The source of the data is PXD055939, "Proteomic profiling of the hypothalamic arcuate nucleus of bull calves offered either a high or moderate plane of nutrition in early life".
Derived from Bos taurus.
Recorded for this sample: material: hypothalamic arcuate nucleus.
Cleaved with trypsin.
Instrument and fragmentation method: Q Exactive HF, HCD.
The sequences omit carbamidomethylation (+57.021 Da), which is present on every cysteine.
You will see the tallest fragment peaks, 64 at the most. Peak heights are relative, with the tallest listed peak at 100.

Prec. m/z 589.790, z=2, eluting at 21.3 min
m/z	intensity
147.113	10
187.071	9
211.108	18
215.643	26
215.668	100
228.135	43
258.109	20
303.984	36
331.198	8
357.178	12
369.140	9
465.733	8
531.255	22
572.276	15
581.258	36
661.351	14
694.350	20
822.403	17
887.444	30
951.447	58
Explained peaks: 147.113 = y1 +K; 581.258 = y5; 694.350 = y6 +L; 822.403 = y7 +Q; 951.447 = y8 +E; 228.135 = b2 +VQ; 357.178 = b3 +E; 887.444 = y8-CH4SO; 531.255 = y9-H2O++; 211.108 = b2-NH3; 258.109 = int. QE
Candidate: VQEQLSM(ox)AEK (0.99)
Theoretical neutral mass: 1177.5649 Da
Intensity explained: 56%
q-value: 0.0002
Source protein: Leucine zipper transcription factor-like protein 1 (LZTFL1, Q3ZBL4)
Residues: 250-259
Organism: Bos taurus
Observed mass: 1177.565 Da
Residues the ladder does not order: V1-Q2, S6-E9